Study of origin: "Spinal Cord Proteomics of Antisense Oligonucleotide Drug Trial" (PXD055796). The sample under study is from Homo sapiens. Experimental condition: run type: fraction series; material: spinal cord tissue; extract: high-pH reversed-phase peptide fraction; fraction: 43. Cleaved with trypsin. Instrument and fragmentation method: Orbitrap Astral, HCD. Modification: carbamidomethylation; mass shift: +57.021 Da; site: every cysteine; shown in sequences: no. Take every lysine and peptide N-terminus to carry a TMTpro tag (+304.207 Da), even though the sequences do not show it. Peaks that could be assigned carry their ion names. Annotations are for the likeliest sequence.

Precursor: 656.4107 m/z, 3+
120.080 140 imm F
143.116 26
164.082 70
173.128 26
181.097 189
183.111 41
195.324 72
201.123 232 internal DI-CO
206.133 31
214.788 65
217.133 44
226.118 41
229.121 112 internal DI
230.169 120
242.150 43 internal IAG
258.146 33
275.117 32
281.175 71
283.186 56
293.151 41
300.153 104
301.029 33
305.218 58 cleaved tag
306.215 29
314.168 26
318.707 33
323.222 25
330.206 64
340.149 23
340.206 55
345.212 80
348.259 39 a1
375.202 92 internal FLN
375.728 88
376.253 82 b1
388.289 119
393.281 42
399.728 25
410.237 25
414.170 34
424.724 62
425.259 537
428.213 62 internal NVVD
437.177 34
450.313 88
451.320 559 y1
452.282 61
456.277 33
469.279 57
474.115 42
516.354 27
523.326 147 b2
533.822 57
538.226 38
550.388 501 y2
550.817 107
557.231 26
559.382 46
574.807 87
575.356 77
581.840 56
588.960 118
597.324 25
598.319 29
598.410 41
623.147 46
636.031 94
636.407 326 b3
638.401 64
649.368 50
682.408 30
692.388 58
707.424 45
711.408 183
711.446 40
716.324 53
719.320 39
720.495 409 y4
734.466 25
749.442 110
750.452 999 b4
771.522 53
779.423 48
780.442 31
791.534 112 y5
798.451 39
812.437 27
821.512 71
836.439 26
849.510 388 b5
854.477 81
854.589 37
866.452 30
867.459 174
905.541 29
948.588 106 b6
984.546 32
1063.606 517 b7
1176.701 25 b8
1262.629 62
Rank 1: AFLNVVDIAGLVK - 99%
Mods: only the fixed ones; Formula: C80[13C]14H157N17[15N]4O23; Explained intensity: 50%; Bonds covered: 11 of 12; Organism: Homo sapiens; Neutral mass: 1966.210 Da; Specificity: one end was not made by the enzyme; Stretches of unproven order: G10-L11